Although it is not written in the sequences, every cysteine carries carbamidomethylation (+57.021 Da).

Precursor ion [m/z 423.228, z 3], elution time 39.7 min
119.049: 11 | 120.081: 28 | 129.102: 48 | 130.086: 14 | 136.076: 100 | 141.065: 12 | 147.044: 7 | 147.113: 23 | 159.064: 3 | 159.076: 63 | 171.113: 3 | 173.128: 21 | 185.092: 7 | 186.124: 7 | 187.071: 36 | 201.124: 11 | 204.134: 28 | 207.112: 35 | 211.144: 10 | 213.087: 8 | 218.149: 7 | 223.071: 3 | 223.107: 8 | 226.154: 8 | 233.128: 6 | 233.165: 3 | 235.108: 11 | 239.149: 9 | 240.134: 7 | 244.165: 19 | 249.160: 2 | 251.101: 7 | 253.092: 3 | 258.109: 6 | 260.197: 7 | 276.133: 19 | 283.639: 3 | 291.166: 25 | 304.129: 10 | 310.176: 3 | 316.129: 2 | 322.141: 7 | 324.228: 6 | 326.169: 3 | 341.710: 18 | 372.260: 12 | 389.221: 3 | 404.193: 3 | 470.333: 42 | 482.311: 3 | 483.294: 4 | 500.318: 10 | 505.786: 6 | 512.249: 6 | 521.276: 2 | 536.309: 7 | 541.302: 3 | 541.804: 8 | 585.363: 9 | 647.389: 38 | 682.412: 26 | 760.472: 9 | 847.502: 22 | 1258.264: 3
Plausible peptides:
  DAAYSIFQKPK - 99%
Elemental formula: C59H90N14O17
Monoisotopic mass: 1266.6608 Da
Share of listed intensity explained: 65%
From protein: Hydroxysteroid dehydrogenase-like protein 2 (HSDL2, Q6YN16)
Precursor neutral mass: 1266.662 Da
Stretches of unproven order: D1-A2
Annotated peaks: imm. Y = 136.076; a2 = 159.076; y1-H2O = 129.102; y5 = 647.389; b2 = 187.071; int(AY-CO) = 207.112; imm. F = 120.081; y1 = 147.113; y7 = 847.502; int(SI-CO) = 173.128; y2 = 244.165; int(FQ) = 276.133; y1-NH3 = 130.086; y3 = 372.260; int(SI) = 201.124; int(AY) = 235.108; y4 = 500.318; int(AYS-H2O) = 304.129; y6 = 760.472; y2-H2O = 226.154; int(YS-CO) = 223.107; int(AYS) = 322.141; int(YS) = 251.101; y8^2+ = 505.786; b3 = 258.109; y4-NH3 = 483.294; y9^2+ = 541.302; y4-H2O = 482.311

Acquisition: Sample source (organism): Homo sapiens. The peptide ions were fragmented by HCD.